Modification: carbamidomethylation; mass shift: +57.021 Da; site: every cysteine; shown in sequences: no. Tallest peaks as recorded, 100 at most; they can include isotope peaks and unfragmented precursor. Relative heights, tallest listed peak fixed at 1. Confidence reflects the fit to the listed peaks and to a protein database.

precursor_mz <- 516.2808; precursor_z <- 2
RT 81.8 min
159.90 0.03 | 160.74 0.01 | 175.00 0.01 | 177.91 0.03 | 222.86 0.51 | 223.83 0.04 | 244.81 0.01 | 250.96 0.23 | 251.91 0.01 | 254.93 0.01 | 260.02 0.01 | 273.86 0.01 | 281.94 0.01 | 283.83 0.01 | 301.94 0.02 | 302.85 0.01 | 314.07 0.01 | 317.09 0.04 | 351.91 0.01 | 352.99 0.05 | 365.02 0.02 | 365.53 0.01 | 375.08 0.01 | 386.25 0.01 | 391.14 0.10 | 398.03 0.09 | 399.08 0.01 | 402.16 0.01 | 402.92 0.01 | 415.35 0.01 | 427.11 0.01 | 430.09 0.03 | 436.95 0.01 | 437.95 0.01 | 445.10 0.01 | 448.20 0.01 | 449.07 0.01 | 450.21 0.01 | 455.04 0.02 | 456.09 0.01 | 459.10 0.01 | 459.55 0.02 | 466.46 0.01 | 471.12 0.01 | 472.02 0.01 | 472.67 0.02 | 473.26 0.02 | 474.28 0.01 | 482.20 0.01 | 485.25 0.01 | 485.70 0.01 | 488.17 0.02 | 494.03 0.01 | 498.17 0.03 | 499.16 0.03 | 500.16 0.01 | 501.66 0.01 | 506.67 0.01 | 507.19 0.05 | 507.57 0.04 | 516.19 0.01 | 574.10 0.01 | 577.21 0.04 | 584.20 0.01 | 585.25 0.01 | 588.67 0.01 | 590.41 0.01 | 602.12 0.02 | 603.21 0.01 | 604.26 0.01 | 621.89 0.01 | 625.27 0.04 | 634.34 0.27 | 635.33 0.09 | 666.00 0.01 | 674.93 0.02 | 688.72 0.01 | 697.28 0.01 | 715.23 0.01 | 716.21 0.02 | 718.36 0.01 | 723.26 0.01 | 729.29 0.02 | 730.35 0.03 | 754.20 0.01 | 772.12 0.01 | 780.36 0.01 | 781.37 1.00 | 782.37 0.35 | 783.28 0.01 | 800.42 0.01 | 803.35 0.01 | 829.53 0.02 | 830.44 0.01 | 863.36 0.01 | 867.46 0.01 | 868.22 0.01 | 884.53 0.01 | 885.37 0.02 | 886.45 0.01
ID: SYFGFIGLK, probability 0.99
PTMs: none
Formula: C52H74N10O12
Theoretical neutral mass: 1030.5488 Da
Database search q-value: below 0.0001
Fragment annotation: 222.86 (a2), 250.96 (b2), 317.09 (y3), 391.14 (y7 2+), 398.03 (b3), 399.08 (b3 isotope), 430.09 (y4), 507.19 (precursor-H2O 2+), 577.21 (y5), 602.12 (b5), 603.21 (b5 isotope), 634.34 (y6), 635.33 (y6 isotope), 781.37 (y7), 782.37 (y7 isotope)

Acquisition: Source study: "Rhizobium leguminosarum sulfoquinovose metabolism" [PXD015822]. Species of origin: Rhizobium cf. leguminosarum. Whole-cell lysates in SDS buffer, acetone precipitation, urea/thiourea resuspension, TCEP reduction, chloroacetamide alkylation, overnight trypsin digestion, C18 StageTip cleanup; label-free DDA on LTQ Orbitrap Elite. Experimental condition: material: whole cell lysate; treatment: sulfoquinovose. The proteins underwent trypsin digestion. The instrument was LTQ Orbitrap Elite, and the fragmentation method was CID. Low-resolution MS/MS; allow 0.5 m/z on fragment masses.